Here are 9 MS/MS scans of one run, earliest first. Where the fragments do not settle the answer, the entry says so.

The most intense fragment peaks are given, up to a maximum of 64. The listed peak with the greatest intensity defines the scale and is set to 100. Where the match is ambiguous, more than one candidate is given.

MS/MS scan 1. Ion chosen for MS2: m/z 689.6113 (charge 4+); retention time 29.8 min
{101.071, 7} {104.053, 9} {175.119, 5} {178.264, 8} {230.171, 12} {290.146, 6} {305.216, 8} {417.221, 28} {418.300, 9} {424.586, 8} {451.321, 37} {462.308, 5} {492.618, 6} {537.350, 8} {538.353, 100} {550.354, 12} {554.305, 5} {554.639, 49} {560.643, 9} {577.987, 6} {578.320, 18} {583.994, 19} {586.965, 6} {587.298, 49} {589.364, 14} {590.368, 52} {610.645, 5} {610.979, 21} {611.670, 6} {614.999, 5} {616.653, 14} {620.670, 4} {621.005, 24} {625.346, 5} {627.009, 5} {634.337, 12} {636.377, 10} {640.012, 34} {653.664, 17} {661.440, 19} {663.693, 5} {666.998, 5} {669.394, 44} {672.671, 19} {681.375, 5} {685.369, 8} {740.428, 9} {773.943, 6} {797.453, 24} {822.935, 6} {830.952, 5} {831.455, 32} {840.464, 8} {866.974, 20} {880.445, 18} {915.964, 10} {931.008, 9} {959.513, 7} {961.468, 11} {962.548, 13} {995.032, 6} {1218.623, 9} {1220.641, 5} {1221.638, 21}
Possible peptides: {"[+304.2071]-K[+304.2071]RHS[+79.9663]GDFGADAQGAMSK[+304.2071]": "good, 90%"}
Mods: a TMTpro tag on the N-terminus, a TMTpro tag on K1, phosphorylation on S4 and a TMTpro tag on K17 | Molecular formula: C96[13C]21H191N28[15N]6O37PS | Matched intensity: 50% | Measured neutral mass: 2754.416 Da | Order not fixed by the main ion series: K1-D6, F7-A9
Ions assigned: 101.071 is imm Q, 104.053 is imm M, 305.216 is intact tag, 451.321 is y1, 538.353 is y2, 550.354 is b4-H3PO4++, 587.298 is b10+++, 610.979 is b11+++, 636.377 is b6-H3PO4++, 653.664 is b12+++, 669.394 is y3, 672.671 is b13+++, 685.369 is b6++, 740.428 is y4, 773.943 is b9-H3PO4++, 797.453 is y5, 822.935 is b9++, 831.455 is b10-H3PO4++, 866.974 is b11-H3PO4++, 880.445 is b10++, 915.964 is b11++, 931.008 is b12-H3PO4++, 959.513 is b13-H3PO4++, 995.032 is b14-H3PO4++

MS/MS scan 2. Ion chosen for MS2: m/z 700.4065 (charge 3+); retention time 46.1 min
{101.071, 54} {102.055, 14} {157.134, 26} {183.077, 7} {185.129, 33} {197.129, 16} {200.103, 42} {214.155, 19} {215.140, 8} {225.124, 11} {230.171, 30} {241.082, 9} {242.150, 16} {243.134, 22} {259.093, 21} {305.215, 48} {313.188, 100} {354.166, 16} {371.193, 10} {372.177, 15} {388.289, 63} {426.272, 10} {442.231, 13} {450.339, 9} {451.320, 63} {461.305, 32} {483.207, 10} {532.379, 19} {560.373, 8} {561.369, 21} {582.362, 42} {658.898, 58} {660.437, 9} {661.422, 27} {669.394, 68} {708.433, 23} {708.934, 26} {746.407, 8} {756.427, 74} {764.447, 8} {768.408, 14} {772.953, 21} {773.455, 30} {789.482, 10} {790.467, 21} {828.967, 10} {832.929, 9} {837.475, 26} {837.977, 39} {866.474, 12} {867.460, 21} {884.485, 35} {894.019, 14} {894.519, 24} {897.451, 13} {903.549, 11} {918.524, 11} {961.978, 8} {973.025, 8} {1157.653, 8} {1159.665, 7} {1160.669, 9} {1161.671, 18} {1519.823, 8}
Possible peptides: {"IAQLEEVK[+304.2071]QSSMK[+304.2071]": "firm, 99%"}
Mods: a TMTpro tag on K8 and a TMTpro tag on K13 | Molecular formula: C79[13C]14H161N19[15N]4O28S | Matched intensity: 79% | Measured neutral mass: 2098.198 Da | Order not fixed by the main ion series: I1-A2
Ions assigned: 101.071 is imm Q, 102.055 is imm E, 157.134 is a2, 185.129 is b2, 200.103 is int AQ, 214.155 is int QL-CO, 215.140 is int LE-CO, 225.124 is int LE-H2O, 241.082 is int EE-H2O, 242.150 is int QL, 243.134 is int LE, 259.093 is int EE, 305.215 is intact tag, 313.188 is b3, 354.166 is int LEE-H2O, 371.193 is int QLE, 372.177 is int LEE, 426.272 is b4, 442.231 is int AQLE, 451.320 is y1, 532.379 is int VK[+304.2071], 561.369 is int K[+304.2071]Q, 582.362 is y2, 658.898 is y6++, 660.437 is int VK[+304.2071]Q, 661.422 is int EVK[+304.2071], 669.394 is y3, 708.433 is y7++, 708.934 is y7++ 13C, 756.427 is y4, 764.447 is y8-NH3++, 772.953 is y8++, 773.455 is y8++ 13C, 789.482 is int EVK[+304.2071]Q, 790.467 is int EEVK[+304.2071], 828.967 is y9-NH3++, 837.475 is y9++, 837.977 is y9++ 13C, 866.474 is y5-H2O, 867.460 is y5-NH3, 884.485 is y5, 894.019 is y10++, 894.519 is y10++ 13C

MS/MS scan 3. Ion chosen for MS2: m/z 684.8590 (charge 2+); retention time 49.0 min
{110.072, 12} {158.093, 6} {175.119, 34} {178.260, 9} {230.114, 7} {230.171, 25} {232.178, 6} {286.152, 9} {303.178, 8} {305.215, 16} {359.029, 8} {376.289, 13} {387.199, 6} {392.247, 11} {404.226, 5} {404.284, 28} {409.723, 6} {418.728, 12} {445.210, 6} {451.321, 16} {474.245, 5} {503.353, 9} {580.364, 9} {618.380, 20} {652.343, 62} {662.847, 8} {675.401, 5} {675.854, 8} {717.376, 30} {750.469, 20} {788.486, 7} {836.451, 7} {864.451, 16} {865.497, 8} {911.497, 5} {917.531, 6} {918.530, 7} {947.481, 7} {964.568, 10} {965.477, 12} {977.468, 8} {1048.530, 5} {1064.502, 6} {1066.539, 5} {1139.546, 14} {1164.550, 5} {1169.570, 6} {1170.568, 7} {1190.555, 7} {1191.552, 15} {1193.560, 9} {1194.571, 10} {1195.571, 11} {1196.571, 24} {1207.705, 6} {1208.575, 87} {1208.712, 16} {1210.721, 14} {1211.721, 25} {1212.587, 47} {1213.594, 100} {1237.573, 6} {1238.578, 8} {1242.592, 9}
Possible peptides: {"[+304.2071]-SLN[-17.0265]DFTTQR": "fair, 70%", "anything else": "speculative, 30%"}
Measured neutral mass: 1367.703 Da
Ions assigned: 158.093 is y1-NH3, 175.119 is y1, 286.152 is y2-NH3, 303.178 is y2, 305.215 is intact tag, 387.199 is y3-NH3, 392.247 is b1, 404.226 is y3, 652.343 is y5, 675.854 is prec-H2O++, 717.376 is b4, 836.451 is a5, 864.451 is b5, 947.481 is b6-H2O, 977.468 is y8, 1048.530 is b7-H2O, 1066.539 is b7

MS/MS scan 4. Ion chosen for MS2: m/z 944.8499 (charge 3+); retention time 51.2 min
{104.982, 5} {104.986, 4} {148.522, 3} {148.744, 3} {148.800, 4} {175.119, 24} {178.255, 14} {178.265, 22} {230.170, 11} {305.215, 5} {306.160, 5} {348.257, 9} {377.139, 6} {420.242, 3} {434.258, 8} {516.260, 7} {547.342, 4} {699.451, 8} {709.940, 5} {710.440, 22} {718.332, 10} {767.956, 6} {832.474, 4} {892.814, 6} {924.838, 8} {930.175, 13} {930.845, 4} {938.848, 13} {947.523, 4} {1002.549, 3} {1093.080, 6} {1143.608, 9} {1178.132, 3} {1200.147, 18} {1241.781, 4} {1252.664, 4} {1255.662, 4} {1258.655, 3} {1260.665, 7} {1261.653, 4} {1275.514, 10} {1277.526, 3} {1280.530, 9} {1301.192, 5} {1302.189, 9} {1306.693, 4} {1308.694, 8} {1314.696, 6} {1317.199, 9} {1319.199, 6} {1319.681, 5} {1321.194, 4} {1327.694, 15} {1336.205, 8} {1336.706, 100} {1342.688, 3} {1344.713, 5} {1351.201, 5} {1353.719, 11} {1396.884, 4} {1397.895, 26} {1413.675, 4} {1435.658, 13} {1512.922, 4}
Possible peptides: {"[+304.2071]-ELTYQTEEDK[+304.2071]K[+304.2071]NLMR with a sodium ion in place of a proton (+21.982 Da) (unlocalised)": "good, 90%"}
Measured neutral mass: 2831.528 Da
Ions assigned: 175.119 is y1, 305.215 is intact tag, 306.160 is y2, 434.258 is b1, 516.260 is y4-NH3, 547.342 is b2, 699.451 is y6++, 767.956 is y7++, 832.474 is y8++, 938.848 is prec-H2O+++, 947.523 is y10++, 1002.549 is y11-H2O++, 1093.080 is y12++, 1143.608 is y13++, 1200.147 is y14++, 1321.194 is b14-NH3++, 1397.895 is y6, 1435.658 is b9

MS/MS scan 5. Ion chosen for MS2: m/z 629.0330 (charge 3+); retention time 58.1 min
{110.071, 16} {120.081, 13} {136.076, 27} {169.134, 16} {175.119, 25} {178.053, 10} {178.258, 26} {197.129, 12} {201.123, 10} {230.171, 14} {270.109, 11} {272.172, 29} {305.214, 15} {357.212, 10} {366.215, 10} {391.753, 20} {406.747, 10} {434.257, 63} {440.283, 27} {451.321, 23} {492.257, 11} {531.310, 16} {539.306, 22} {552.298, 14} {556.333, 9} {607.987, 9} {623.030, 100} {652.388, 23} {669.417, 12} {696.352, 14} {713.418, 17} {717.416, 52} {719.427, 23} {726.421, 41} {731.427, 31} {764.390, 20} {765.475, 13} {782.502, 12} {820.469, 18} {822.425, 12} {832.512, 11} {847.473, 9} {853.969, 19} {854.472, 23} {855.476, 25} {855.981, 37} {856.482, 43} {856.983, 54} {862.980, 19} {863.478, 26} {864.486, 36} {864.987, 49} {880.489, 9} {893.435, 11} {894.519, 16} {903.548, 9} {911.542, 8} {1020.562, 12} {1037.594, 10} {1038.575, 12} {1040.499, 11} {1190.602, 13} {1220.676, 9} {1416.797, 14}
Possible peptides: not identified
Measured neutral mass: 1884.077 Da

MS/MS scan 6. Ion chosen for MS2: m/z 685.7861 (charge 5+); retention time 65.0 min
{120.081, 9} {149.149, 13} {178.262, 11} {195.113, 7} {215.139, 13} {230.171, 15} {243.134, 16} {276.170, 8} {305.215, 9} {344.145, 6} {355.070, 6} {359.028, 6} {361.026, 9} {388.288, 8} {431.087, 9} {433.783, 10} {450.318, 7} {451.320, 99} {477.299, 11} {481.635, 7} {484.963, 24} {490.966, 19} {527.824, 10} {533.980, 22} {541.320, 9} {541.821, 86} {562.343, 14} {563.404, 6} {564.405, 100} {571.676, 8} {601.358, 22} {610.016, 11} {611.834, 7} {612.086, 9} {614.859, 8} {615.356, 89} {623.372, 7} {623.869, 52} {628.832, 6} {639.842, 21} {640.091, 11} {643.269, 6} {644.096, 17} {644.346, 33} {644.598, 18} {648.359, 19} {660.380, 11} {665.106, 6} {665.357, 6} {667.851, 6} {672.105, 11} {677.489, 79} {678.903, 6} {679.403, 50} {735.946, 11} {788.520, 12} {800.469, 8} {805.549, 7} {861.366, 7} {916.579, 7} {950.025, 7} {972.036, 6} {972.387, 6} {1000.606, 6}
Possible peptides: {"EK[+304.2071]SEFK[+304.2071]LELDDVTSNM[+15.9949]EQIIK[+304.2071]": "good, 90%"}
Mods: a TMTpro tag on K2, a TMTpro tag on K6, oxidation on M16 and a TMTpro tag on K21 | Molecular formula: C132[13C]21H253N29[15N]6O49S | Matched intensity: 45% | Measured neutral mass: 3423.894 Da | Order not fixed by the main ion series: E1-K6, V12-N15, M16-E17
Ions assigned: 120.081 is imm F, 215.139 is int LE-CO, 243.134 is int LE, 305.215 is intact tag, 344.145 is int LDD, 451.320 is y1, 490.966 is b7+++, 533.980 is b8+++, 541.320 is y6++, 564.405 is y2, 571.676 is b9+++, 610.016 is b10+++, 648.359 is b11+++, 677.489 is y3, 679.403 is b6++, 735.946 is b7++, 788.520 is y4-NH3, 800.469 is b8++, 805.549 is y4, 916.579 is y5-H2O, 972.036 is b11++

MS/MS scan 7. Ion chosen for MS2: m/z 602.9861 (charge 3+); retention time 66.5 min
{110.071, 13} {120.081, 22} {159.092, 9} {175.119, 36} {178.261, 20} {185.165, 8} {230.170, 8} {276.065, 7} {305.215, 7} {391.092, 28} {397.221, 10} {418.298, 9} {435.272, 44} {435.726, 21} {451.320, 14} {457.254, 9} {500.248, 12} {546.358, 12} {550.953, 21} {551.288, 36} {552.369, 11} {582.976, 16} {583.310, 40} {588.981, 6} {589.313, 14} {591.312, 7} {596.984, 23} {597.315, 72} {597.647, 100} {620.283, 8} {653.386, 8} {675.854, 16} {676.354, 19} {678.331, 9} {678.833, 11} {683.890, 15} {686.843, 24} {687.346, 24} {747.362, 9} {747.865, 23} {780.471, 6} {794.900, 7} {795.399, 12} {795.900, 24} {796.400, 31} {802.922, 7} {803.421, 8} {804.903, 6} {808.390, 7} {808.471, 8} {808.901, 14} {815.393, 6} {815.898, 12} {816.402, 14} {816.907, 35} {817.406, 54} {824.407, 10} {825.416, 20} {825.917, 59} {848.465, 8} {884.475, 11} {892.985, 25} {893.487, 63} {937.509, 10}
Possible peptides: unassigned
Measured neutral mass: 1805.936 Da

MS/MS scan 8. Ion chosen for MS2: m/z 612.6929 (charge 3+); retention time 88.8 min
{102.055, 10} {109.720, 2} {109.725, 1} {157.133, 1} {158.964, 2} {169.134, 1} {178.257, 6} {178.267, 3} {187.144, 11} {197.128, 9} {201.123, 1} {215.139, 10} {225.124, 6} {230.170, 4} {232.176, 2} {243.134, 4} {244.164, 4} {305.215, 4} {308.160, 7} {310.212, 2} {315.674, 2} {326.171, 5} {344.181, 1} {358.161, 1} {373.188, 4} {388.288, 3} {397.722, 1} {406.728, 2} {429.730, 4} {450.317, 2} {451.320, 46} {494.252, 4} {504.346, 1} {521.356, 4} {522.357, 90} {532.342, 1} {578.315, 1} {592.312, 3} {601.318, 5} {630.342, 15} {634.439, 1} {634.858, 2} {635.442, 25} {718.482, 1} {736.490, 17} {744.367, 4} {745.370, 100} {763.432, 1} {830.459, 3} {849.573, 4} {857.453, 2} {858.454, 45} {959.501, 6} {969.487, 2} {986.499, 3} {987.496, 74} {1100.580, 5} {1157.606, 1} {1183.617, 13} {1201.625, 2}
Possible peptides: {"[+304.2071]-D[-18.0106]IDDLELTLAK[+304.2071]": "tentative, 45%", "[+304.2071]-DID[-18.0106]DLELTLAK[+304.2071]": "tentative, 45%"}
Too few site-determining ions to place the modification firmly.
Measured neutral mass: 1835.057 Da
Ions assigned for the leading candidate: 102.055 is imm E, 187.144 is int LT-CO, 197.128 is int LT-H2O, 215.139 is int LT, 225.124 is int LE-H2O, 243.134 is int LE, 305.215 is intact tag, 326.171 is int ELT-H2O, 344.181 is int ELT, 358.161 is int DLE, 451.320 is y1, 504.346 is y2-H2O, 522.357 is y2, 630.342 is b3, 635.442 is y3, 718.482 is y4-H2O, 736.490 is y4, 745.370 is b4, 830.459 is a5, 849.573 is y5, 858.454 is b5, 959.501 is a6, 969.487 is b6-H2O, 987.496 is b6, 1100.580 is b7, 1183.617 is b8-H2O, 1201.625 is b8

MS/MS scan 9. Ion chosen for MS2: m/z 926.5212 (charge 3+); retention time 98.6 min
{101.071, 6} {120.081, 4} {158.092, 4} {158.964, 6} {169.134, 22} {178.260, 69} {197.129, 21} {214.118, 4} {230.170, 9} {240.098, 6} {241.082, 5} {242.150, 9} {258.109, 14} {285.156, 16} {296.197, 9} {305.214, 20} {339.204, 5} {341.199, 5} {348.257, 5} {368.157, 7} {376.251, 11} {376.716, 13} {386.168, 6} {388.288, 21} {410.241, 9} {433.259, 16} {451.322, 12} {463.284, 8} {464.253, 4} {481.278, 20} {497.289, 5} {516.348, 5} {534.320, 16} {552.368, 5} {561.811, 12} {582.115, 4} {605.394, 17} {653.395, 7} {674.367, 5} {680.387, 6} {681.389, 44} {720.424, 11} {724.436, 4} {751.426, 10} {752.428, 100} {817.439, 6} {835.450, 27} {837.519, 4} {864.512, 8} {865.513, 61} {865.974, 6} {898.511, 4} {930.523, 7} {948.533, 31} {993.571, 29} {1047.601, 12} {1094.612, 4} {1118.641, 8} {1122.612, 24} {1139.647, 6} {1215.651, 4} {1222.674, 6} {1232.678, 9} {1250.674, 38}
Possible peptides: {"[+304.2071]-ASAFALQEQPVVNAVIDDAT[-18.0106]K[+304.2071]": "tentative, 50%", "[+304.2071]-ASAFALQEQPVVNAVIDD[-18.0106]ATK[+304.2071]": "speculative, 25%", "anything else": "speculative, 25%"}
Too few site-determining ions to place the modification firmly.
Measured neutral mass: 2776.542 Da
Ions assigned for the leading candidate: 101.071 is imm Q, 120.081 is imm F, 169.134 is int PV-CO, 197.129 is int PV, 214.118 is int VN, 240.098 is int QE-H2O, 242.150 is int LQ, 258.109 is int QE, 285.156 is int VNA, 296.197 is int PVV, 305.214 is intact tag, 348.257 is a1, 368.157 is int QEQ-H2O, 376.251 is b1, 386.168 is int QEQ, 410.241 is int PVVN, 451.322 is y1, 463.284 is b2, 481.278 is int PVVNA, 516.348 is y2-H2O, 534.320 is b3, 605.394 is y3, 653.395 is a4, 681.389 is b4, 720.424 is y4, 724.436 is a5, 752.428 is b5, 817.439 is y5-H2O, 835.450 is y5, 837.519 is a6, 865.513 is b6, 930.523 is y6-H2O, 948.533 is y6, 993.571 is b7, 1047.601 is y7, 1094.612 is a8, 1118.641 is y8, 1122.612 is b8, 1215.651 is y9-NH3, 1222.674 is a9, 1232.678 is y9, 1250.674 is b9

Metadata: Organism of origin: Mus musculus. Conditions of this sample: material: heart. Digestion: trypsin. Acquired on Orbitrap Fusion Lumos with HCD.